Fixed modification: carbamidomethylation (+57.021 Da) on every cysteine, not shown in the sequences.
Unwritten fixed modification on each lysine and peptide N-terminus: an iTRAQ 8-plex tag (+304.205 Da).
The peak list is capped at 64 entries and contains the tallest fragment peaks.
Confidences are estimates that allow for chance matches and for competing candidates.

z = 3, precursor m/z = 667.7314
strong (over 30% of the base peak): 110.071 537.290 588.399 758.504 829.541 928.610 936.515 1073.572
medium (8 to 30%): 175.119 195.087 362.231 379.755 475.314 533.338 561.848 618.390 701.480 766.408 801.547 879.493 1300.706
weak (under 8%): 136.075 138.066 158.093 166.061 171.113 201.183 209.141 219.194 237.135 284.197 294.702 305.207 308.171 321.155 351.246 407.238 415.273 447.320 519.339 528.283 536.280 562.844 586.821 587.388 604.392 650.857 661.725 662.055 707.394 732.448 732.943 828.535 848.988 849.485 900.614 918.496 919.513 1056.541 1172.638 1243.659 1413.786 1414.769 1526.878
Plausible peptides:
#1 GILLGAVHGIVESLYR: 99%
Formula: C85[13C]7H153N24[15N]O24; Error: -0.1 ppm; Explained intensity: 91%; Cleavages seen: 12 of 15; Order not fixed by the main ion series: V11-E12, S13-Y15
Peak labels: Imm-H 110.071, Imm-Y 136.075, y1-NH3 158.093, internal LG 171.113, y1 175.119, internal HG 195.087, internal VH-CO 209.141, internal VH 237.135, internal LLG 284.197, internal AVH 308.171, y2-NH3 321.155, b1 362.231, internal VHGI 407.238, a2 447.320, b2 475.314, y9-H2O 2+ 528.283, b8 2+ 533.338, y9 2+ 537.290, b9 2+ 561.848, y10 2+ 586.821, b3 588.399, b10 2+ 618.390, y12 2+ 650.857, parent-H2O 3+ 661.725, parent-NH3 3+ 662.055, b4 701.480, y13 2+ 707.394, b12 2+ 732.448, b12 2+ isotope 732.943, b5 758.504, y6 766.408, a6 801.547, b6 829.541, y7 879.493, a7 900.614, y8-H2O 918.496, b7 928.610, y8 936.515, y9-NH3 1056.541, y9 1073.572, y10 1172.638, y11 1243.659, y12 1300.706, y13 1413.786, y14 1526.878

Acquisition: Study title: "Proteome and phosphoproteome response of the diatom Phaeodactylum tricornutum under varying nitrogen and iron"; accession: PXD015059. Sample source (organism): Phaeodactylum tricornutum. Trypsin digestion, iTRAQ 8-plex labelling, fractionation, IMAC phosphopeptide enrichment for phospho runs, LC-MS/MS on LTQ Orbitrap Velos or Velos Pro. Experimental condition: material: cells. Digestion of the proteins employed trypsin. The measurements were made on LTQ Orbitrap Velos.